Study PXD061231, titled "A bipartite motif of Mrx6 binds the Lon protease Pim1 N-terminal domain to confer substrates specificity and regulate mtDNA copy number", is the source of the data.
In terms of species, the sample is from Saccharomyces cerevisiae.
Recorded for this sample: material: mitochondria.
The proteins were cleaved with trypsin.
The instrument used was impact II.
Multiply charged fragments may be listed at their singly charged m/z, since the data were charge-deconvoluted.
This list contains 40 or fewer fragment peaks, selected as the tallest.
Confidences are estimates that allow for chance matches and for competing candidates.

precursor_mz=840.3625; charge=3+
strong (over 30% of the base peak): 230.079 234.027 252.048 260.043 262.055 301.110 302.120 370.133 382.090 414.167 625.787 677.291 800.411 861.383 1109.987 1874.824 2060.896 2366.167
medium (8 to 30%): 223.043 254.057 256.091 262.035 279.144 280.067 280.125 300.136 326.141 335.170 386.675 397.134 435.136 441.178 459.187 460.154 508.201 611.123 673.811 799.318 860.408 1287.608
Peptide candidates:
#1 DGGASAWGNQDDGNRSAWNNQGNK (confidence 60%)
Assignments:
- 860.41: y7+
- 1874.82: y17+
- 2060.90: y18+
- 1109.99: y20++
- 230.08: b3+
- 301.11: b4+
- 459.19: b6+
- 370.13: b5-H2O+
- 441.18: b6-H2O+
- 799.32: b9-NH3+